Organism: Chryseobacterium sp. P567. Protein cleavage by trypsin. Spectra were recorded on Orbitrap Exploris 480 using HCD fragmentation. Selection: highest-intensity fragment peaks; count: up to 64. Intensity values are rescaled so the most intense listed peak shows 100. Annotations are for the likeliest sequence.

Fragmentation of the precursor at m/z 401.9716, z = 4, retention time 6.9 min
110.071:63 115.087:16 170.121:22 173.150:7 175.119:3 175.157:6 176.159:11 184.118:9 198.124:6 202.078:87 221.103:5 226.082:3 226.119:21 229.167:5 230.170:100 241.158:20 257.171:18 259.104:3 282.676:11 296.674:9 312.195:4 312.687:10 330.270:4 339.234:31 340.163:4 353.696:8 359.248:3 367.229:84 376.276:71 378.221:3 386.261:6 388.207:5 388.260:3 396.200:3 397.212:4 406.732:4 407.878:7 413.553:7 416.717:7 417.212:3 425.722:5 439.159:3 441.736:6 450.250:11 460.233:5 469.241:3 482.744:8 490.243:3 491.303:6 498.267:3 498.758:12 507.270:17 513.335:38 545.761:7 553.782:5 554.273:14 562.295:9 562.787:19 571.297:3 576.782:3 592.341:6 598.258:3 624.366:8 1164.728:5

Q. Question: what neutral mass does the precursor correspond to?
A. Evaluating 4 × (m/z − 1.00728) gives 1603.857 Da.

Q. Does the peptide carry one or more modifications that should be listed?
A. Yes. Mods: a TMT 6/10/11-plex tag on the N-terminus and a TMT 6/10/11-plex tag on K10.

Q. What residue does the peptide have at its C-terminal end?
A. Lysine (K)

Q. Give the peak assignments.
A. 110.071 is immonium H, 184.118 is b1^2, 198.124 is internal PQ-28, 226.119 is internal PQ, 230.170 is intact tag, 257.171 is y2^2, 259.104 is internal NSG, 296.674 is b3^2, 312.687 is y3-17^2, 339.234 is a1, 340.163 is internal PQN, 353.696 is b4^2, 359.248 is y1-17, 367.229 is b1, 376.276 is y1, 378.221 is y4^2, 388.207 is b5-18^2, 397.212 is b5^2, 406.732 is y5^2, 413.553 is y9^3, 416.717 is b6-18^2, 417.212 is b6-17^2, 425.722 is b6^2, 441.736 is y6-17^2, 450.250 is y6^2, 482.744 is b7^2, 498.267 is y7-18^2, 498.758 is y7-17^2, 507.270 is y7^2, 513.335 is y2, 562.295 is y8-18^2, 562.787 is y8-17^2, 571.297 is y8^2, 592.341 is b3, 598.258 is internal PQNSGN, 624.366 is y3-17

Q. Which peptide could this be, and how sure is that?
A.
#1 [TMT6plex]-HPQNSGNQHK[TMT6plex], probability 0.99

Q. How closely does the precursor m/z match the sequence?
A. From the calculated m/z, 401.9719, an error of -0.7 ppm follows.

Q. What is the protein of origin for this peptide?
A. Transcription termination factor Rho (rho, A0A0N1KSG1, Chryseobacterium indologenes), residues 195 to 204.